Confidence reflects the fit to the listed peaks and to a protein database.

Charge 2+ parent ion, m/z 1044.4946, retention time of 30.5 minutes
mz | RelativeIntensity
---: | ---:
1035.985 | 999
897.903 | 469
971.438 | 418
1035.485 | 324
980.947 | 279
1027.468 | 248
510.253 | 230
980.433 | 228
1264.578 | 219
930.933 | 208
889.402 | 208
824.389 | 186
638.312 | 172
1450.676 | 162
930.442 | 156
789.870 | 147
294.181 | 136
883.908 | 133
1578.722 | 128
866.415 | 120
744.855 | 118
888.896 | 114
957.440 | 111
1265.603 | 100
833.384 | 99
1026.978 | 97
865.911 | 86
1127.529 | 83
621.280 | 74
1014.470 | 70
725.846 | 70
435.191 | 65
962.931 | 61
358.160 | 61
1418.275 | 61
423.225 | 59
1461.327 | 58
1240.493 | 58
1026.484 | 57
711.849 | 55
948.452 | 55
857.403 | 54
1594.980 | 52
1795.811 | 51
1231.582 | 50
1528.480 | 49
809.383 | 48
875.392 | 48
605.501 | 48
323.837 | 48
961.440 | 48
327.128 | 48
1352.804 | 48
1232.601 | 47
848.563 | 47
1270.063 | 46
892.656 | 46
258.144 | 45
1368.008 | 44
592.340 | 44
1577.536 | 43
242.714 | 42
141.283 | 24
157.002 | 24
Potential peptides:
1) VEELEQERNHWQSEFK	0.99
Mods: none | Cleavages seen: 12 of 15 | Precursor neutral mass: 2086.975 Da
Fragment assignments:
294.181  y2
358.160  b3
423.225  y3
510.253  y4
621.280  y5-NH3
638.312  y5
725.846  b11^2
744.855  y11^2
789.870  b12^2
809.383  y12^2
824.389  y6
833.384  b13^2
857.403  b7
865.911  y13^2
866.415  y13^2 13C
888.896  b14-H2O^2
889.402  b14-NH3^2
897.903  b14^2
930.442  y14^2
961.440  y7
962.931  b15-NH3^2
971.438  b15^2
1035.485  prec-H2O^2
1035.985  prec-NH3^2
1127.529  b9
1231.582  y9
1264.578  b10
1450.676  b11
1578.722  b12

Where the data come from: Recorded for this sample: run type: standard. Note that fragmentation was by HCD. Material: synthetic peptides.